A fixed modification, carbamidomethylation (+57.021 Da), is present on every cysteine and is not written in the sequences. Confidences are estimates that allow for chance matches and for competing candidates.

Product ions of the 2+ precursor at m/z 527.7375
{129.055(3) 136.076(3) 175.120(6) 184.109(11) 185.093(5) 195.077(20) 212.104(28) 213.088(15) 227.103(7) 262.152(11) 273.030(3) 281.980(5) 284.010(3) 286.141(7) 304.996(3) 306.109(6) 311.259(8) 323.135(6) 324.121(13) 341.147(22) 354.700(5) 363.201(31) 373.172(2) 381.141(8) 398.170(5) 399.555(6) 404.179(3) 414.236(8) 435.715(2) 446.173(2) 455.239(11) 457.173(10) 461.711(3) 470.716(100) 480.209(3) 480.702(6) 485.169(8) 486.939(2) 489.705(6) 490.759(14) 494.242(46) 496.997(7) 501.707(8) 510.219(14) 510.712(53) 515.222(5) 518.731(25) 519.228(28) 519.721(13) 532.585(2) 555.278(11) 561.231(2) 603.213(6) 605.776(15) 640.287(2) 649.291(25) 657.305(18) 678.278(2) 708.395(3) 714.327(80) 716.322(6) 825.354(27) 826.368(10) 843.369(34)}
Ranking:
  NPEGYMTSR	0.99
Molecular formula: C43H67N13O16S | Calculated mass: 1053.4549 Da | Precursor error: +5.2 ppm | Protein: Basal cell adhesion molecule (BCAM, P50895) | Residues: 199-207 | Precursor neutral mass: 1053.460 Da | Stretches of unproven order: none
Matched peaks:
175.120: y1+
262.152: y2+
363.201: y3+
494.242: y4+
657.305: y5+
714.327: y6+
843.369: y7+
470.716: y8++
212.104: b2+
341.147: b3+
398.170: b4+
561.231: b5+
825.354: y7-H2O+
461.711: y8-H2O++
195.077: b2-NH3+
323.135: b3-H2O+
324.121: b3-NH3+
381.141: b4-NH3+
184.109: a2+
518.731: precursor-H2O++
519.228: precursor-NH3++
227.103: int. PE
136.076: Y immonium

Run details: Sample from Homo sapiens. Spectra were acquired by HCD fragmentation.